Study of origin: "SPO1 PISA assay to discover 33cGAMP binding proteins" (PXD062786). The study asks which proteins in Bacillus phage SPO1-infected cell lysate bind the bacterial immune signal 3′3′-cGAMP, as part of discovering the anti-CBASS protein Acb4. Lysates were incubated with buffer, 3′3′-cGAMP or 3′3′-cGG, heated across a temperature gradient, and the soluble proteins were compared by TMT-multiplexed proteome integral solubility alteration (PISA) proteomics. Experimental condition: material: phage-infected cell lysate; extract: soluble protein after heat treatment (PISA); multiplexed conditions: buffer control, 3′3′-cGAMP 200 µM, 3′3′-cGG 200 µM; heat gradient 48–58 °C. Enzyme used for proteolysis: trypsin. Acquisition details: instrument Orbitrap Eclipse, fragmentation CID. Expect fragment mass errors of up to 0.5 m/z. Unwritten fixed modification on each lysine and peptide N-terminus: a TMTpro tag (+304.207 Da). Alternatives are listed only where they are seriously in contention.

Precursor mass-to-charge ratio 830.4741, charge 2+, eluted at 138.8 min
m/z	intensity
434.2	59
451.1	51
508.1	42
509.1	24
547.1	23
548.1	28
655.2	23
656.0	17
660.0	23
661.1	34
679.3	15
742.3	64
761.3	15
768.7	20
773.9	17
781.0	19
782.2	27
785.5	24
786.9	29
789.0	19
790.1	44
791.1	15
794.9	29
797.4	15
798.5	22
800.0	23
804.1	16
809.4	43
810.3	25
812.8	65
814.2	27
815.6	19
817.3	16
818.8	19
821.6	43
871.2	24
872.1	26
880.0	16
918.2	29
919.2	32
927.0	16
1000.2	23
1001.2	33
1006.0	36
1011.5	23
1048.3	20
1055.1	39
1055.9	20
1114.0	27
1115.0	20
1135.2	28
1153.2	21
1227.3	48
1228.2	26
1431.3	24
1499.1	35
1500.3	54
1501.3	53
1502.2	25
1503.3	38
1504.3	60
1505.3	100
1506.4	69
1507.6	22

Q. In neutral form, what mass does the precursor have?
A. Multiplying (m/z − 1.00728) by 2 gives a neutral mass of 1658.934 Da.

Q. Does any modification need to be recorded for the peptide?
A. No, none to report.

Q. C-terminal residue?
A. K (lysine).

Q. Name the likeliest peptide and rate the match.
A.
1. ELLEESFGK | 0.99

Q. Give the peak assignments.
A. 451.1 y1; 508.1 y2; 655.2 y3; 742.3 y4; 871.2 y5; 1000.2 y6; 434.2 b1; 547.1 b2; 918.2 b5; 821.6 p-H2O 2+

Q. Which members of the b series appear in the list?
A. b1, b2 and b5.

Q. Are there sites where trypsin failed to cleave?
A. It has none.

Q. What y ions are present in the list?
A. y1, y2, y3, y4, y5 and y6.

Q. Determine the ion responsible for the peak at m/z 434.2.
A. m/z 434.2 is assigned as b1, that is, the first residue (E), charge 1+.